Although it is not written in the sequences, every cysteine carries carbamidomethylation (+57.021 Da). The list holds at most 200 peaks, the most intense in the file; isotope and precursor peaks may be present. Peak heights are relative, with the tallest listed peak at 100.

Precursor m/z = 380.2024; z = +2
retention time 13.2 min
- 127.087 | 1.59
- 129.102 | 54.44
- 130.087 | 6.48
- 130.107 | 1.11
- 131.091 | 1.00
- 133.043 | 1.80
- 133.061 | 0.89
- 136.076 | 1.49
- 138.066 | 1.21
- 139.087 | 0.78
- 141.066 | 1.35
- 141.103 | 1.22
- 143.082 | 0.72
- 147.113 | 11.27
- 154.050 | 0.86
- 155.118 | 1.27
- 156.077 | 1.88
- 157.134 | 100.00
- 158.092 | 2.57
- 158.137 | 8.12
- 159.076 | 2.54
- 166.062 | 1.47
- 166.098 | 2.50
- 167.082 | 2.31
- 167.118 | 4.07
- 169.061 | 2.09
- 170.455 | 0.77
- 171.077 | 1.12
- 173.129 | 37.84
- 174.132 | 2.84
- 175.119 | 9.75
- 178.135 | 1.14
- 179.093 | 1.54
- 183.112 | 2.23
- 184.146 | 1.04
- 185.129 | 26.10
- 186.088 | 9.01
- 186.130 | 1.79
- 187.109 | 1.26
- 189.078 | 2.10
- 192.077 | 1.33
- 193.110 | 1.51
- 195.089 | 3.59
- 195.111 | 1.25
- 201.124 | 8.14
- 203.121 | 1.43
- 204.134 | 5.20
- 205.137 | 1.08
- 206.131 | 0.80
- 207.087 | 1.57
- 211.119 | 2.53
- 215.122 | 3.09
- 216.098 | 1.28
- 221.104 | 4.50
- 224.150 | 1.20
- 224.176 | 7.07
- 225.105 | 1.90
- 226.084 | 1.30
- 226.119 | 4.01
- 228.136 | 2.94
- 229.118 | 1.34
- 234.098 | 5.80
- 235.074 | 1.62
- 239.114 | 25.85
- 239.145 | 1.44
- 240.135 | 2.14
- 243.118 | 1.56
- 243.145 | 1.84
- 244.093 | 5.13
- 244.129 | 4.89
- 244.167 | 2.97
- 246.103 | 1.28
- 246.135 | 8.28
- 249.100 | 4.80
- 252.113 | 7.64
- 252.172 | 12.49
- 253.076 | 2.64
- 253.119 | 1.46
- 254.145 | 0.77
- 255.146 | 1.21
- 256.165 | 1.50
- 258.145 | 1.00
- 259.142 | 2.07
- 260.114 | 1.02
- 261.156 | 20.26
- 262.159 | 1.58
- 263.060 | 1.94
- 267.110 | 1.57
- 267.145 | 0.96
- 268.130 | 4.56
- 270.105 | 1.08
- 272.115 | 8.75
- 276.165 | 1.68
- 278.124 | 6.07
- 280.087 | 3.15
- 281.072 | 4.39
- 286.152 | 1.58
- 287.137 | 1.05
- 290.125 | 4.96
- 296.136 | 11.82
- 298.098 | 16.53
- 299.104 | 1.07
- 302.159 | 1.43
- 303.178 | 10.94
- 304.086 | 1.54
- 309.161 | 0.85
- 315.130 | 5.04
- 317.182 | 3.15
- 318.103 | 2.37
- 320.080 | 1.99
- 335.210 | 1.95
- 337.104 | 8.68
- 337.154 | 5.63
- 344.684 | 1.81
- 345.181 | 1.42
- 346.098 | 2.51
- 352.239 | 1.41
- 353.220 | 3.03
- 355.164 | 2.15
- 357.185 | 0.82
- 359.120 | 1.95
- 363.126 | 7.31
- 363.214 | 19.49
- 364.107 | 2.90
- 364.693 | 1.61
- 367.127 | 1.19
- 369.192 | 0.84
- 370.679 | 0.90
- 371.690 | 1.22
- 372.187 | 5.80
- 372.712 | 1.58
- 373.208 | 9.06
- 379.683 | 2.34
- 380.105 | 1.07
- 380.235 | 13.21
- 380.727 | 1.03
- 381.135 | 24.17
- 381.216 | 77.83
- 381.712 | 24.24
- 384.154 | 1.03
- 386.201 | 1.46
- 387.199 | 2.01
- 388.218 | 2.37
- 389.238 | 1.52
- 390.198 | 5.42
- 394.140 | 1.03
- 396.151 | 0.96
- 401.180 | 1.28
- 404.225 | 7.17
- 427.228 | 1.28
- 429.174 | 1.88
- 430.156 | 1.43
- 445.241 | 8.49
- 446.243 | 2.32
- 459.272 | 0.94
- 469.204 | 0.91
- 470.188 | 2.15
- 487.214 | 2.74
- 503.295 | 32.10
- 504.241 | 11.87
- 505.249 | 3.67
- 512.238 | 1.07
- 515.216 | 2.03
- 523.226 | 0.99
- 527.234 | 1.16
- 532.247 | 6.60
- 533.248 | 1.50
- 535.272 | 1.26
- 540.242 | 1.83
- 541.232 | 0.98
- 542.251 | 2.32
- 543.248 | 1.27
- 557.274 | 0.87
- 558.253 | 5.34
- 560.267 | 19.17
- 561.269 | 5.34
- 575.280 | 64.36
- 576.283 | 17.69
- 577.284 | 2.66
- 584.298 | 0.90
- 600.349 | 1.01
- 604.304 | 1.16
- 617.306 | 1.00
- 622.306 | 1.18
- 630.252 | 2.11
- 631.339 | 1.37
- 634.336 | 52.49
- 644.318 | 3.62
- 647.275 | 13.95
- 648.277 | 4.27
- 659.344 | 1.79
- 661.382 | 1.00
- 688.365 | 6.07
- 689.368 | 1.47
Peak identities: {"147.113": "y1 +K", "261.156": "y2 +N", "390.198": "y3 +E", "504.241": "y4 +N", "575.280": "y5 +A", "688.365": "y6 +L", "344.684": "y6²⁺", "185.129": "b2 +AL", "256.165": "b3 +A", "129.102": "y1-H2O", "130.087": "y1-NH3", "243.145": "y2-H2O", "244.129": "y2-NH3", "372.187": "y3-H2O", "487.214": "y4-NH3", "557.274": "y5-H2O", "558.253": "y5-NH3", "167.118": "b2-H2O", "157.134": "a2", "371.690": "precursor-NH3²⁺", "315.130": "int(ANE)", "429.174": "int(ANEN)", "130.107": "y1-H2O+i", "131.091": "y1-NH3+i", "158.137": "a2+i", "186.130": "b2+i", "262.159": "y2+i", "505.249": "y4+i", "576.283": "y5+i", "577.284": "y5+2i", "689.368": "y6+i"}
Ranking:
1. ALANENK - 99%
PTMs: none | Chemical formula: C31H54N10O12 | Precursor mass error: -2.7 ppm | Share of listed intensity explained: 34% | Backbone bonds with an ion: 6 of 6 | Termini: one end was not made by the enzyme | Residues whose order the peaks leave open: none

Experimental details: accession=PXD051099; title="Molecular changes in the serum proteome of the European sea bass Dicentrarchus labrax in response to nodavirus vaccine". The specimen is from Dicentrarchus labrax. Conditions of this sample: material: blood serum. Protease used: trypsin. Source instrument: Orbitrap Exploris 480.